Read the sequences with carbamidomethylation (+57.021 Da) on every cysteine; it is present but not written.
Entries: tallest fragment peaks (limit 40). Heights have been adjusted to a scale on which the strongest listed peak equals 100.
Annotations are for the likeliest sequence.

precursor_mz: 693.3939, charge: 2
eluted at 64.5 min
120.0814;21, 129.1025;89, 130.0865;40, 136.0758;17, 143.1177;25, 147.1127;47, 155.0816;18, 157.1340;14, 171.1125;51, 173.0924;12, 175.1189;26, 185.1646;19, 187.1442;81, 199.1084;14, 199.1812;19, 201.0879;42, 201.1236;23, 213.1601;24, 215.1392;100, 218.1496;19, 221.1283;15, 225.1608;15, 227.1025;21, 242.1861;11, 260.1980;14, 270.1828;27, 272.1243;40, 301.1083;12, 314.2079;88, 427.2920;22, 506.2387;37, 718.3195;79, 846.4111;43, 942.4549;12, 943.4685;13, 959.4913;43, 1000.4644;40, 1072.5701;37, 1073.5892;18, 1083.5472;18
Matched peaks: y1 +R (175.12), y4 +AME (506.24), y6 +PD (718.32), y7 +K (846.41), y8 +I (959.49), b2 +TL (215.14), b3 +V (314.21), b4 +L (427.29), a2 (187.14), int(LV-CO) (185.16), int(LV) (213.16), int(IK) (242.19)
Assignment: TLVLIKPDAMER, very strong
Formula: C61H108N16O18S; Calculated monoisotopic mass: 1384.7748 Da; Share of listed intensity explained: 44%; Measured neutral mass: 1384.773 Da; Order not shown by the fragments: T1-L2, P7-D8, A9-E11

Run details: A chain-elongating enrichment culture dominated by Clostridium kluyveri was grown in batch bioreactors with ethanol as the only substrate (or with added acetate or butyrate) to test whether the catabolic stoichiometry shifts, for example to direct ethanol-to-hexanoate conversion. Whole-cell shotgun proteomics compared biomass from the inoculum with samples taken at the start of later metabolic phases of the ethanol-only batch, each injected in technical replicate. Recorded for this sample: organism: Clostridium kluyveri-dominated enrichment culture; material: cell pellet; medium: mineral medium. Proteolytic enzyme: trypsin. Spectra from Q Exactive, fragmentation method HCD.